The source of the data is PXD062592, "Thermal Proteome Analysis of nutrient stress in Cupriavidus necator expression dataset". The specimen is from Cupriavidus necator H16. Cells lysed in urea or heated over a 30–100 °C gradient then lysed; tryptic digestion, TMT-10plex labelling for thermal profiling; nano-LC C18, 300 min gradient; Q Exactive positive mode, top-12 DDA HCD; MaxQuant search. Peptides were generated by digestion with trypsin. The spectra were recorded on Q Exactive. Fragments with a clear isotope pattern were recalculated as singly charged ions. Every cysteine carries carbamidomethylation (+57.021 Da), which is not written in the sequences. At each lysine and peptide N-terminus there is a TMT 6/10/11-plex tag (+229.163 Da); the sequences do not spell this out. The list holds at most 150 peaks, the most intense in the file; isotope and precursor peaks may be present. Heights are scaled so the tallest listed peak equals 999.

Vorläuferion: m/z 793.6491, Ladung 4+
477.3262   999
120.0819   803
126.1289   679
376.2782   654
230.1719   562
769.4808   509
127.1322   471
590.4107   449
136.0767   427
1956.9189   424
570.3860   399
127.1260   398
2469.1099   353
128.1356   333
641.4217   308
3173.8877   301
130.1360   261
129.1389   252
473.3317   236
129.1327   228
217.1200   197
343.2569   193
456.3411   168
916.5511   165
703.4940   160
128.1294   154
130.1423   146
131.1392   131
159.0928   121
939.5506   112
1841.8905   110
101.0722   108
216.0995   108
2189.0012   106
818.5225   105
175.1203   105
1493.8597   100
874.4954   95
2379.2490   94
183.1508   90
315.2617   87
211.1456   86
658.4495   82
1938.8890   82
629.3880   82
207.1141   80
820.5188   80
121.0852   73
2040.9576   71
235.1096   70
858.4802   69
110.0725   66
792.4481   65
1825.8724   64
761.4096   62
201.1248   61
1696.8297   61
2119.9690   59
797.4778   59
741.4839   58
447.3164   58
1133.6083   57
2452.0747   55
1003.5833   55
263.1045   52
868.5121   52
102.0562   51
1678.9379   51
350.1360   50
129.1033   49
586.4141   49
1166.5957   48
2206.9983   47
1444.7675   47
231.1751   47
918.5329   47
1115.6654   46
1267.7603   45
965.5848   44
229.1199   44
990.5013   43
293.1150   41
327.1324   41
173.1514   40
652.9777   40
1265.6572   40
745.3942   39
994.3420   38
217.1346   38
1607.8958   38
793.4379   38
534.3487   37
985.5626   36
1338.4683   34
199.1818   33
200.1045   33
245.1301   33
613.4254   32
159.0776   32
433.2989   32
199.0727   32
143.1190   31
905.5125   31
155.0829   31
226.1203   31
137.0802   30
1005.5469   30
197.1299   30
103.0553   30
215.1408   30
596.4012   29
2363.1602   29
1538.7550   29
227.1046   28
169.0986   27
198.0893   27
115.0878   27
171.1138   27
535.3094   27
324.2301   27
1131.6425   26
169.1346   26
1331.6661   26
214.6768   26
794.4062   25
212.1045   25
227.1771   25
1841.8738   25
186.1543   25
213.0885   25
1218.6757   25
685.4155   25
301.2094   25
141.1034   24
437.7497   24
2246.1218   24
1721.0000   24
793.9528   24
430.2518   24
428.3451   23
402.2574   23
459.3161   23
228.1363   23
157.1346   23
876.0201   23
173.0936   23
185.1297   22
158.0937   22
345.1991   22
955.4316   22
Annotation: immonium Q (101.0722); immonium E (102.0562); immonium F (120.0819); immonium F isotope (121.0852); tag reporter (126.1289); tag reporter (127.1260); tag reporter (127.1322); tag reporter (128.1294); tag reporter (128.1356); tag reporter (129.1327); tag reporter (129.1389); tag reporter (130.1360); tag reporter (130.1423); tag reporter (131.1392); immonium Y (136.0767); immonium Y isotope (137.0802); int(SA) (159.0776); int(LT-18) (197.1299); int(SQ-18) (198.0893); int(LL-28) (199.1818); int(AQ) (200.1045); int(DL-28) (201.1248); int(FS-28) (207.1141); int(LT) (215.1408); int(SQ) (216.0995); int(LL) (227.1771); int(IN) (228.1363); int(DL) (229.1199); whole tag (230.1719); whole tag isotope (231.1751); int(FS) (235.1096); int(FD) (263.1045); a1 (315.2617); b1 (343.2569); int(SFD) (350.1360); y1 (376.2782); a2 (428.3451); b2 (456.3411); y2-18 (459.3161); y2 (477.3262); b3 (570.3860); y3 (590.4107); a4 (613.4254); b4 (641.4217); y4 (703.4940); a5 (741.4839); b5 (769.4808); y5 (818.5225); b6 (916.5511); y6 (965.5848); b7-18 (985.5626); b7 (1003.5833); b8 (1131.6425); b9 (1218.6757); y11 (1538.7550); y13 (1696.8297); y14 (1825.8724); b15 (1841.8905); b16 (1956.9189); y16 (2040.9576); b17 (2119.9690); b18-18 (2189.0012); b18 (2206.9983); b20-17 (2452.0747); b20 (2469.1099)
Proposed sequence: LINAQFSQSQESAADDYSFDLLTK with a sodium ion in place of a proton (+21.982 Da) (unlocalised), 90%
Observed mass: 3170.567 Da